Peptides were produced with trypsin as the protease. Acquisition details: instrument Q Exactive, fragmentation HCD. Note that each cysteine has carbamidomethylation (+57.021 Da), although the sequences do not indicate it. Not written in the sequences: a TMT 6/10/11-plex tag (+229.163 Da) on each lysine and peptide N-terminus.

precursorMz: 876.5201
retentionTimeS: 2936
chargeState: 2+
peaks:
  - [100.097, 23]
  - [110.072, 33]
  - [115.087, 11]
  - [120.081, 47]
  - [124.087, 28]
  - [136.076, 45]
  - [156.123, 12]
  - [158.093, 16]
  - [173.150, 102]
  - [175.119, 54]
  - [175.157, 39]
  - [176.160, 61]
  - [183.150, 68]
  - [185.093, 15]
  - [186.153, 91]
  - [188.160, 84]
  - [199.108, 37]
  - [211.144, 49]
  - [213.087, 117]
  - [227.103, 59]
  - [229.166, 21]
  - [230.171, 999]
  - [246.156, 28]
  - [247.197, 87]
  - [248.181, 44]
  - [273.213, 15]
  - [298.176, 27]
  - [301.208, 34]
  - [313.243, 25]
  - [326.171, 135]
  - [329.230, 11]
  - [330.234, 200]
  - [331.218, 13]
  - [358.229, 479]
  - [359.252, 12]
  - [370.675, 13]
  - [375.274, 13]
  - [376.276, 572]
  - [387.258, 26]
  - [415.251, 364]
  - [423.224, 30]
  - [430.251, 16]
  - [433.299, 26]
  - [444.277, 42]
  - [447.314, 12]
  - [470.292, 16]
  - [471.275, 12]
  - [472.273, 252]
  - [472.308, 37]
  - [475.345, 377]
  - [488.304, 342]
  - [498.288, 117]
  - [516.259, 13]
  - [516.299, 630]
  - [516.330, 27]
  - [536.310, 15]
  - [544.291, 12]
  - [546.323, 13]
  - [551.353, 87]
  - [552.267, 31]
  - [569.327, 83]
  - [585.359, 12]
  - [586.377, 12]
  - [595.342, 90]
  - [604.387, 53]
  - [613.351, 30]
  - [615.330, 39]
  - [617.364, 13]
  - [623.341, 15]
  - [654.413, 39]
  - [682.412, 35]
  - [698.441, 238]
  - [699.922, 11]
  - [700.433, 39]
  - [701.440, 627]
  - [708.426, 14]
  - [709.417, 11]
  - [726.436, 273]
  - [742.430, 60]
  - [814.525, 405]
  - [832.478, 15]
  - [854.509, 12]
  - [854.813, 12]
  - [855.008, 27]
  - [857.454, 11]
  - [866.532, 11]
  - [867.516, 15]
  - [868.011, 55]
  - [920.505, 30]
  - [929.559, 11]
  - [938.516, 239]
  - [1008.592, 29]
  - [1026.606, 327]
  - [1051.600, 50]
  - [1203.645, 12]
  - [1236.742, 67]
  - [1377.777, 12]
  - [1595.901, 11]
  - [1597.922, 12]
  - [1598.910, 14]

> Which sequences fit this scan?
{"QGTPIPDLPEVK": "99%"}

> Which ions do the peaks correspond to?
376.28 y1, 475.35 y2, 604.39 y3, 701.44 y4, 814.53 y5, 929.56 y6, 1026.61 y7, 1236.74 y9, 358.23 b1, 415.25 b2, 516.30 b3, 613.35 b4, 726.44 b5, 938.52 b7, 1051.60 b8, 359.25 y1-NH3, 586.38 y3-H2O, 1008.59 y7-H2O, 1377.78 y11-NH3, 498.29 b3-H2O, 595.34 b4-H2O, 708.43 b5-H2O, 920.51 b7-H2O, 330.23 a1, 387.26 a2, 488.30 a3, 585.36 a4, 698.44 a5, 867.52 parent-H2O++, 868.01 parent-NH3++, 183.15 internal PI-CO, 185.09 internal PD-CO, 199.11 internal TP, 211.14 internal PI, 213.09 internal PD, 227.10 internal PE, 326.17 internal IPD, 423.22 internal PIPD, 536.31 internal PIPDL, 552.27 internal PDLPE, 230.17 tag ion

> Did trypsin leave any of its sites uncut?
None present.

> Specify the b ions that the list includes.
b1, b2, b3, b4, b5, b7 and b8.

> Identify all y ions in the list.
y1, y2, y3, y4, y5, y6, y7 and y9.